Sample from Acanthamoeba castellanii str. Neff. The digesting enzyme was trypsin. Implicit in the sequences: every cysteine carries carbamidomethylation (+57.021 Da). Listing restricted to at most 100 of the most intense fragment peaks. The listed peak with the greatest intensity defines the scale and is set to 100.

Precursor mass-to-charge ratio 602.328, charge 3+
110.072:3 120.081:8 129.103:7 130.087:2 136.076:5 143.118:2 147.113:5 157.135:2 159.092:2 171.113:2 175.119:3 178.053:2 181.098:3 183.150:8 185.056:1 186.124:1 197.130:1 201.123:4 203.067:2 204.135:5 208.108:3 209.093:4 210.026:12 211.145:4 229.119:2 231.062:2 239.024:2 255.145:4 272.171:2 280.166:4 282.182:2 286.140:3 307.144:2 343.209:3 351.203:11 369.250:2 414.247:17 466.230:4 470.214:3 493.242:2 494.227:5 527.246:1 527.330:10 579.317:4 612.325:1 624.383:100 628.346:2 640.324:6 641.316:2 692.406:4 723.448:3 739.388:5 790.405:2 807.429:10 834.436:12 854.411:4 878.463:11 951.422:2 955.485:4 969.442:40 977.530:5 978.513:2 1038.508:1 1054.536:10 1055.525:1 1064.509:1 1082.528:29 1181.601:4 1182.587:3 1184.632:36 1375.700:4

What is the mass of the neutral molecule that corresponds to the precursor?
Take the m/z, subtract 1.00728, multiply what remains by 3, and you get 1803.962 Da.

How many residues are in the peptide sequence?
Residues: 17.

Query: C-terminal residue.
Residue: arginine (R).

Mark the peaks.
y1+ +R at 175.119, y2+ +P at 272.171, y3+ +A at 343.209, y4+ +A at 414.247, y5+ +L at 527.330, y6+ +P at 624.383, y7+ +V at 723.448, b4+ at 470.214, b6+ +GL at 640.324, b7+ +V at 739.388, b8+ +D at 854.411, b9+ +D at 969.442, b10+ +I at 1082.528, b11+ +V at 1181.601, y2-NH3+ at 255.145, b10-H2O+ at 1064.509, a6+ at 612.325, a10+ at 1054.536, GL-CO internal at 143.118, GL internal at 171.113, PL-CO internal at 183.150, VP internal at 197.130, DI-CO internal at 201.123, DD-CO internal at 203.067, PL internal at 211.145, DI internal at 229.119, DD internal at 231.062, PLA internal at 282.182, immonium H at 110.072, immonium F at 120.081

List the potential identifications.
GQFHGLVDDIVPLAAPR
Chance of being right: 99%

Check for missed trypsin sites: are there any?
Zero missed sites.